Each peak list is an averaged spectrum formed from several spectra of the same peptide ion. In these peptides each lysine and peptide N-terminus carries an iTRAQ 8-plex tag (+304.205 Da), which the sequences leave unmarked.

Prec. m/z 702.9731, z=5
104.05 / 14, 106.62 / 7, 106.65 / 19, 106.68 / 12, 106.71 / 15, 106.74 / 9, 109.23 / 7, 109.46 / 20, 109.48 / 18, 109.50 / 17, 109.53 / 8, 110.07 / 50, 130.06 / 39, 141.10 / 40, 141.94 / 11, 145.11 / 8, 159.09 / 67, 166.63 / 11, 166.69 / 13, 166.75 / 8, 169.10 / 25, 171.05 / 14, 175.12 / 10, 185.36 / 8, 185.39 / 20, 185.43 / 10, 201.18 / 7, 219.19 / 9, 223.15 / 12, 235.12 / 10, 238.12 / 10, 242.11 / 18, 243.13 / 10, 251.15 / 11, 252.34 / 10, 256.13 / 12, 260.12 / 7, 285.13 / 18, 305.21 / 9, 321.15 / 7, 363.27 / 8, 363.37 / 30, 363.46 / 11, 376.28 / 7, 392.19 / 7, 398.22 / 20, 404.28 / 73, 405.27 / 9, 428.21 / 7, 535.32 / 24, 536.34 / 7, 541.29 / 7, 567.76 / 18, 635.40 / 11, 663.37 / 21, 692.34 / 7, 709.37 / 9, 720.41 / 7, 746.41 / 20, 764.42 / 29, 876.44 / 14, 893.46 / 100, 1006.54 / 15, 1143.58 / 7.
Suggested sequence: VMQTWLPASTALLEMMIFHLPSPHTAQR
Conf.: 90%
Alternatives: none in contention
Mods: only the fixed ones | Elemental formula: C152[13C]7H252N41[15N]O41S3 | Calculated monoisotopic mass: 3509.8292 Da | Matched intensity: 64% | Bonds covered: 9 of 27 | Protein's organism: Arabidopsis thaliana
Matched peaks: 893.46 is y8, 404.28 is b1, 159.09 is immonium W, 110.07 is immonium H, 141.10 is int PA-CO, 764.42 is b4, 169.10 is int PA, 535.32 is b2, 663.37 is b3, 746.41 is b4-H2O, 398.22 is int IFH, 285.13 is int FH, 242.11 is int AST-H2O, 1006.54 is y9, 876.44 is y8-NH3, 104.05 is immonium M, 256.13 is int PAS, 223.15 is int HL-CO, 251.15 is int HL, 243.13 is int LE, 238.12 is int PAS-H2O, 175.12 is y1, 235.12 is int PH, 405.27 is b1 iso1, 305.21 is cleaved tag, 709.37 is y6, 692.34 is y6-NH3, 376.28 is a1, 428.21 is int PASTA, 260.12 is int AST, 1143.58 is y10, 541.29 is int PASTAL, 392.19 is int MIF

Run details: Material from Arabidopsis thaliana was analysed. Acquired with HCD fragmentation.